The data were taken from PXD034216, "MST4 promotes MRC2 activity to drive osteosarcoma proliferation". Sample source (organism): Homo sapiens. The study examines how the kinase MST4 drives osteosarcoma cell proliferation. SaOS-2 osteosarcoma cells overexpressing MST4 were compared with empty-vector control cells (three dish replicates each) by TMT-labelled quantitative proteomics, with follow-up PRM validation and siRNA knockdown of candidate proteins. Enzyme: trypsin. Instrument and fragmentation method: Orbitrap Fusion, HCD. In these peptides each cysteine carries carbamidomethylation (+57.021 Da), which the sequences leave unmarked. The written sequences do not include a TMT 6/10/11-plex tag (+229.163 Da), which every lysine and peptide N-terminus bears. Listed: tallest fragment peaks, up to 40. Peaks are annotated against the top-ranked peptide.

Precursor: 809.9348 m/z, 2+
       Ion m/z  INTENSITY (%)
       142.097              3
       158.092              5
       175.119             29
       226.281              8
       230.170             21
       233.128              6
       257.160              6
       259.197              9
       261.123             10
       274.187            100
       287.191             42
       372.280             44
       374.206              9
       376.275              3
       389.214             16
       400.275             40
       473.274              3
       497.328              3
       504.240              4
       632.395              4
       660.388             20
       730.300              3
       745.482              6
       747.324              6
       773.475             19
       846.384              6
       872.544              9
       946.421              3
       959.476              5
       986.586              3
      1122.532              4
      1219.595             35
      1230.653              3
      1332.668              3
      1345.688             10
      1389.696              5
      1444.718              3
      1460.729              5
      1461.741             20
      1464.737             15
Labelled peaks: 175.119 is y1 +R, 274.187 is y2 +V, 389.214 is y3 +D, 504.240 is y4 +D, 747.324 is y6 +NE, 959.476 is y8 +LV, 1122.532 is y9 +Y, 1219.595 is y10 +P, 1332.668 is y11 +L, 287.191 is b1 +G, 400.275 is b2 +L, 497.328 is b3 +P, 660.388 is b4 +Y, 773.475 is b5 +L, 872.544 is b6 +V, 986.586 is b7 +N, 1230.653 is b9 +ED, 1345.688 is b10 +D, 158.092 is y1-NH3, 257.160 is y2-NH3, 730.300 is y6-NH3, 259.197 is a1, 372.280 is a2, 632.395 is a4, 745.482 is a5, 233.128 is int PY-CO, 261.123 is int PY, 374.206 is int LPY, 473.274 is int PYLV, 230.170 is cleaved tag
Candidates, best first: {"GLPYLVNEDDVR": 0.99}
PTMs: only the fixed ones
Chemical formula: C69[13C]4H116N17[15N]O23
Theoretical neutral mass: 1617.8565 Da
Precursor error: -0.9 ppm
Bond coverage: 11 of 11
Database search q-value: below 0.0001
Source protein: RNA-binding protein 12B (RBM12B, Q8IXT5)
Taxon: Homo sapiens
Stretches of unproven order: none